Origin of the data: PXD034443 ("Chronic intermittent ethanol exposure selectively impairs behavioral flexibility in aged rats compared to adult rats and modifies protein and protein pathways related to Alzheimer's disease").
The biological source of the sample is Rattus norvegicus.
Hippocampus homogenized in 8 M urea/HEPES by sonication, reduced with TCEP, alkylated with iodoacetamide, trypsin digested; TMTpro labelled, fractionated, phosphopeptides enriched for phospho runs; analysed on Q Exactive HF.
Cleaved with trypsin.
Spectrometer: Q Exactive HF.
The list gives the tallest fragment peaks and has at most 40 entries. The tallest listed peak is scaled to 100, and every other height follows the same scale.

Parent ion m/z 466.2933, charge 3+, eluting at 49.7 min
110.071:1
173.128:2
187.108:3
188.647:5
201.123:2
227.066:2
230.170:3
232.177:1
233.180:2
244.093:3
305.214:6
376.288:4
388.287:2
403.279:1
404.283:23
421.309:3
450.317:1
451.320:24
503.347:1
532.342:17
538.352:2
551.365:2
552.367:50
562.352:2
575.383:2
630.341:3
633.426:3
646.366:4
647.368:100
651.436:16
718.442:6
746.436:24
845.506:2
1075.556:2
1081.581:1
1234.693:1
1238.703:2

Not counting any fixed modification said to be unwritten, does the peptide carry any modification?
Yes, this peptide has a TMTpro tag on the N-terminus and a TMTpro tag on K7.

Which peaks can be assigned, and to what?
int. VT-CO 173.128; int. VT 201.123; int. QD 244.093; tag ion 305.214; a1 376.288; b1 404.283; y1 451.320; b2 532.342; y2 552.367; b3-NH3 630.341; y3-H2O 633.426; b3 647.368; y3 651.436; a4 718.442; b4 746.436; b5 845.506

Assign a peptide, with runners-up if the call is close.
[TMTpro]-VQDVVTK[TMTpro]
ID confidence: confident